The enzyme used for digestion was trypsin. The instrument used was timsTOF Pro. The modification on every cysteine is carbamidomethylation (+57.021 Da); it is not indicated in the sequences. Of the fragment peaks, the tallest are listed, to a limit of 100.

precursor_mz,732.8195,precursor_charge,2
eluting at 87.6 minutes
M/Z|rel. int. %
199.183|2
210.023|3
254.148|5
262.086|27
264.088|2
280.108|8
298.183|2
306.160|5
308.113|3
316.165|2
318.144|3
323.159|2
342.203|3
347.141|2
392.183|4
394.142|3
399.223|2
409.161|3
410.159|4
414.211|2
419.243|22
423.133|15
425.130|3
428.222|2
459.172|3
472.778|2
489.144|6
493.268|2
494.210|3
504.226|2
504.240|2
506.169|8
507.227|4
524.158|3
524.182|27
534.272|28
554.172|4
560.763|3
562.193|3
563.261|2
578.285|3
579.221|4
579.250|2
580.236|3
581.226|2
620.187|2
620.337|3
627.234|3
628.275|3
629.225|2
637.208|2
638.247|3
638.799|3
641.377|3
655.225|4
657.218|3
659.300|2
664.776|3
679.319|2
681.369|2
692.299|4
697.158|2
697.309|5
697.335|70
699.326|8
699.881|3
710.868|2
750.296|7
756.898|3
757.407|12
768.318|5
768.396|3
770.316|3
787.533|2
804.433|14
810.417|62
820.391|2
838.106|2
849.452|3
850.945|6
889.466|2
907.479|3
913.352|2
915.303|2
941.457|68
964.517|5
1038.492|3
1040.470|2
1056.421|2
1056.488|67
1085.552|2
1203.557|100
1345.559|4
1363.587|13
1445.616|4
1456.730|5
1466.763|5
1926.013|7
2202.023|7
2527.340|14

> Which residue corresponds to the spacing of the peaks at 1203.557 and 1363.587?
A gap of 160.030 fits cysteine (C) with carbamidomethylation, residue mass 160.031.

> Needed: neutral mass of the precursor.
It is 1463.624 Da, since (m/z − 1.00728) × 2 gives that value.

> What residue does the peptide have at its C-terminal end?
Arginine [R].

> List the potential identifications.
- TCFDMLYDLMR (confidence 99%)

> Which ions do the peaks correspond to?
- 262.086: b2
- 306.160: y2
- 392.183: internal LYD
- 394.142: internal FDM
- 419.243: y3
- 423.133: internal CFD
- 506.169: b4-H2O
- 507.227: internal FDML
- 524.182: b4
- 534.272: y4
- 554.172: internal CFDM
- 637.208: b5-H2O
- 655.225: b5
- 679.319: y5-H2O
- 697.335: y5
- 750.296: b6-H2O
- 810.417: y6
- 913.352: b7-H2O
- 941.457: y7
- 1056.488: y8
- 1203.557: y9
- 1363.587: y10